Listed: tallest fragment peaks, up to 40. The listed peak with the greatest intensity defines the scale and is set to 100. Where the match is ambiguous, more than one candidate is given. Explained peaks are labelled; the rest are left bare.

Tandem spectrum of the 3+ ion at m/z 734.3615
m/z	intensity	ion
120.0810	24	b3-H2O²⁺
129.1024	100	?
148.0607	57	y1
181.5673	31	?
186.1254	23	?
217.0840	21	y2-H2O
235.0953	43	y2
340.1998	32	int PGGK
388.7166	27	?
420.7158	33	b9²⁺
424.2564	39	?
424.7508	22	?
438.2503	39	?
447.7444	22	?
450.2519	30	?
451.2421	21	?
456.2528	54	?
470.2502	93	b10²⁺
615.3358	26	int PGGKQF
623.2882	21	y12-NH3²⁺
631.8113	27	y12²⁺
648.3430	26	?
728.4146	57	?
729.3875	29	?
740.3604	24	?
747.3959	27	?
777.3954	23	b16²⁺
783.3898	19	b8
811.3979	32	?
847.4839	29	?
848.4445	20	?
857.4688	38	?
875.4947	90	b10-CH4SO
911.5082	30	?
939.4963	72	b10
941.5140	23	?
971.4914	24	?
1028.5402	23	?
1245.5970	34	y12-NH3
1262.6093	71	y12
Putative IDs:
1. KAGKGM(ox)HGGVPGGKQFIENGSE (90%)
Precursor error: -3.1 ppm | Explained intensity: 47% | Backbone bonds with an ion: 6 of 21 | Protein's organism: Homo sapiens

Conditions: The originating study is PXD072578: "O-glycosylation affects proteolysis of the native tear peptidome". Origin (species): Homo sapiens. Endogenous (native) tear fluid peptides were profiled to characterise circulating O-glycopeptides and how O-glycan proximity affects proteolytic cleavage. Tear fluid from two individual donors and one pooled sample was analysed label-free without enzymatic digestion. Experimental condition: material: tear fluid; extract: endogenous peptides (10 kDa filtrate). The peptides went into the measurement without being digested by a protease. Acquisition: HCD on Orbitrap Eclipse.